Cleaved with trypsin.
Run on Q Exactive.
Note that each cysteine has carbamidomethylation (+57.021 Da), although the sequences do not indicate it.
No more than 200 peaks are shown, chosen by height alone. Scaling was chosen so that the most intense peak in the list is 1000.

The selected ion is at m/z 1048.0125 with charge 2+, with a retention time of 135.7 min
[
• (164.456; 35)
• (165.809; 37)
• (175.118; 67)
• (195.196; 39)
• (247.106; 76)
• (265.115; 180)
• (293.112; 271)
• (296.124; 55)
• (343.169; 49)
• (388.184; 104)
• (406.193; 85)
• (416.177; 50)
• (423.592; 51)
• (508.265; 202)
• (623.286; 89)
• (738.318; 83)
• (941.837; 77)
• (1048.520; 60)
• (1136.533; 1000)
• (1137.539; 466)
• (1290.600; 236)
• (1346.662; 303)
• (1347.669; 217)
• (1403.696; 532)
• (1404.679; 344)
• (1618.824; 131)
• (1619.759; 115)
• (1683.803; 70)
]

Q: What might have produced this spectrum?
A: EYIASQGPIPSTIDDFWR (0.99)

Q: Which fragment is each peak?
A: [(175.118, "y1"), (265.115, "a2"), (293.112, "b2"), (388.184, "b3-H2O"), (406.193, "b3"), (508.265, "y3"), (623.286, "y4"), (738.318, "y5"), (1136.533, "y9"), (1137.539, "y9 isotope"), (1346.662, "y11"), (1347.669, "y11 isotope"), (1403.696, "y12")]

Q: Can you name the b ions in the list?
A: b2 and b3.